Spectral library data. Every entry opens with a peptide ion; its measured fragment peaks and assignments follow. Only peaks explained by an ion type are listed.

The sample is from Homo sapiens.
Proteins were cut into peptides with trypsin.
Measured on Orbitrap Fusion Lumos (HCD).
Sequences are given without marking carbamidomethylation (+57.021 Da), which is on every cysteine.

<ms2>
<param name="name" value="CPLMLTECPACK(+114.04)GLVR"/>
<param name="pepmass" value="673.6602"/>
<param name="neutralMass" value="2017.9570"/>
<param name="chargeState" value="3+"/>
<m_z>230.092 258.091 371.175 423.734 444.294 507.782 587.795 686.433 759.387 824.907 845.387 846.462 917.497 1005.430 1014.550 1174.583</m_z>
<y>0.120 0.121 0.373 0.140 0.206 0.554 0.283 0.286 0.194 0.222 0.177 0.611 0.348 0.279 1.000 0.219</y>
<assignment>"a2" "b2" "b3" "y6++" "y4" "y8++" "y9++" "y5" "y12++" "y13++" "b7" "y6" "y7" "b8" "y8" "y9"</assignment>
</ms2>
Reliability: 0.99

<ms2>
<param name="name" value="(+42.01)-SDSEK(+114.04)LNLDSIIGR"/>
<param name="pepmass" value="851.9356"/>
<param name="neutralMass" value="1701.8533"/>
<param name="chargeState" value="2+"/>
<m_z>175.118 227.066 232.141 314.098 316.151 332.109 345.225 356.229 429.235 443.139 458.308 461.155 545.343 574.245 583.354 621.864 660.369 685.282 703.284 773.451 843.428 887.496 1000.579 1242.719</m_z>
<y>0.078 0.066 0.318 0.137 0.195 0.093 0.215 0.105 0.101 0.102 0.071 0.086 0.259 0.049 0.045 0.106 0.338 0.047 0.058 0.216 0.127 1.000 0.902 0.226</y>
<assignment>"y1" "b2-H2O" "y2" "b3-H2O" "LDS internal" "b3" "y3" "K(+114.04)L internal" "LDSI internal" "b4-H2O" "y4" "b4" "y5" "DSEK(+114.04) internal" "K(+114.04)LNL internal" "y10++" "y6" "b5-H2O" "b5" "y7" "prec-NH3++" "y8" "y9" "y10"</assignment>
</ms2>
Reliability: 0.99

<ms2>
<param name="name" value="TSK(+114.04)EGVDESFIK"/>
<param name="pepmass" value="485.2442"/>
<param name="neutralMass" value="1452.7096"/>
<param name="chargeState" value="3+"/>
<m_z>129.102 130.085 147.112 161.092 189.087 245.076 260.197 494.300 623.344 738.368 894.457</m_z>
<y>0.308 0.136 0.170 0.175 0.179 0.119 0.139 0.337 0.227 1.000 0.246</y>
<assignment>"y1-H2O" "y1-NH3" "y1" "a2" "b2" "DE internal" "y2" "y4" "y5" "y6" "y8"</assignment>
</ms2>
Reliability: 0.99